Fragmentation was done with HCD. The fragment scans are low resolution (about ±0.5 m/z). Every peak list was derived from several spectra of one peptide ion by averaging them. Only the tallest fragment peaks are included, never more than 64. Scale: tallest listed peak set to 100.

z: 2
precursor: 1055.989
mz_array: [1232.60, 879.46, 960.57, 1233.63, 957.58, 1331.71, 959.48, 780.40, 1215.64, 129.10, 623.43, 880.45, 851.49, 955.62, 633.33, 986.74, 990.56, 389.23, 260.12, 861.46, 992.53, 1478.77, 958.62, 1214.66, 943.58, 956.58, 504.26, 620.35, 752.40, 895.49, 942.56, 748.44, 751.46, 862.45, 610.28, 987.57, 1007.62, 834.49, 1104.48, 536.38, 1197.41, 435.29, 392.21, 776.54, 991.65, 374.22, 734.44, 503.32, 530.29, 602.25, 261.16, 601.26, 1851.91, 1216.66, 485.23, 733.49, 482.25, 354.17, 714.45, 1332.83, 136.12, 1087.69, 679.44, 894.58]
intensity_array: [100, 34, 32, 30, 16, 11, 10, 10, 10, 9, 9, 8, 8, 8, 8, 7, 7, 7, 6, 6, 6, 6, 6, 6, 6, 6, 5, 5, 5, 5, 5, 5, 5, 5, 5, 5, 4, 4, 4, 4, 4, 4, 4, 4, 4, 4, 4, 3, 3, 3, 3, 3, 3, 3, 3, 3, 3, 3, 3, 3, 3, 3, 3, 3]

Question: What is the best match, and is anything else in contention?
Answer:
1. MKEDEFVPQQQQSTSSNK [very high, 99%]

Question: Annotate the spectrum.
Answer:
ion	m/z
y2	261.16
y4	435.29
y5	536.38
y6	623.43
y7	751.46
y9	1007.62
y11	1232.60
y12	1331.71
y13	1478.77
y16	1851.91
b2	260.12
b3	389.23
b4	504.26
b5	633.33
b6	780.40
b9	1104.48
y1-18	129.10
y7-18	733.49
y7-17	734.44
b8-17	959.48
a6	752.40
a7	851.49
y8 or b7	879.46
y11-17 or b10-17	1215.64
y11 iso1	1233.63
y12 iso1	1332.83

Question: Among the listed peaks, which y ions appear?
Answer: y2, y4, y5, y6, y7, y9, y11, y12, y13 and y16.

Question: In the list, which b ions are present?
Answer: b2, b3, b4, b5, b6 and b9.

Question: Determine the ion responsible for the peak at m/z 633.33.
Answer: The m/z 633.33 peak is b5, meaning the first 5 residues (MKEDE), charge 1+.